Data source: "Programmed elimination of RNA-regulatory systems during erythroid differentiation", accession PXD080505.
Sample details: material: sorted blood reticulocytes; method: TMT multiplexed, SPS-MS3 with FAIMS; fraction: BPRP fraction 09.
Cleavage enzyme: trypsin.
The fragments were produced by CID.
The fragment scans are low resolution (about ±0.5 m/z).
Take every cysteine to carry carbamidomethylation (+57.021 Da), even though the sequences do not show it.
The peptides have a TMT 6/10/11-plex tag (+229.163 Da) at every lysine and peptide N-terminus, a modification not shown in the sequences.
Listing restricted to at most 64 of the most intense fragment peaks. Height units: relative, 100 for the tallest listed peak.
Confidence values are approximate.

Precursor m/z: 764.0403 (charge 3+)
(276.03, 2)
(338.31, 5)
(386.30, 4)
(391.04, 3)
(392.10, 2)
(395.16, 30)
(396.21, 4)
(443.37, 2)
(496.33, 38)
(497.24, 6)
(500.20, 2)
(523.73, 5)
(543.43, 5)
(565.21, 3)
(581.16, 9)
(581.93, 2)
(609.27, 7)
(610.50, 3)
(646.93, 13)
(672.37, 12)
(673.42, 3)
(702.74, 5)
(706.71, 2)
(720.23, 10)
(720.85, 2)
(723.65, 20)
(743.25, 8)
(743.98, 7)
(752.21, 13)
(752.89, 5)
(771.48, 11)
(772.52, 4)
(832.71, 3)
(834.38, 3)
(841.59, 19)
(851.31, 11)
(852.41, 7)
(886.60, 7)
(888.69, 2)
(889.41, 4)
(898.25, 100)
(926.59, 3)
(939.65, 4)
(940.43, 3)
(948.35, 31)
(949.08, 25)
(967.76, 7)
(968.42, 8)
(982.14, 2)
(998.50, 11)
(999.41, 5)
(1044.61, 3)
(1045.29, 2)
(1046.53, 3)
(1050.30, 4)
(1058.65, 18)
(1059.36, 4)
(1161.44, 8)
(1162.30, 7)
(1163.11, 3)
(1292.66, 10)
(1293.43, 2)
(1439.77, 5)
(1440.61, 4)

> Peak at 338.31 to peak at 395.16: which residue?
gap=56.85; residue=glycine (G); residue mass=57.02

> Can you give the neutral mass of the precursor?
2289.099 Da [(m/z − 1.00728) × 3].

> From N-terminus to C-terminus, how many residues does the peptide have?
17 residues in total.

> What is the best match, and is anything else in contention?
LTVEVDCDMFQNLTGYR - firm

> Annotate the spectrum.
338.31 y2
395.16 y3
496.33 y4
609.27 y5
723.65 y6
851.31 y7
998.50 y8
565.21 y9++
702.74 y11++
543.43 b3
672.37 b4
771.48 b5
886.60 b6
1046.53 b7
1161.44 b8
581.16 b8++
1292.66 b9
646.93 b9++
1439.77 b10
720.23 b10++
841.59 b12++
898.25 b13++
948.35 b14++
1058.65 b16++
834.38 y7-NH3
396.21 y3 13C
497.24 y4 13C
673.42 b4 13C
772.52 b5 13C
852.41 y7 13C
999.41 y8 13C
1162.30 b8 13C
1440.61 b10 13C

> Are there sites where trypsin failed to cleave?
No, none.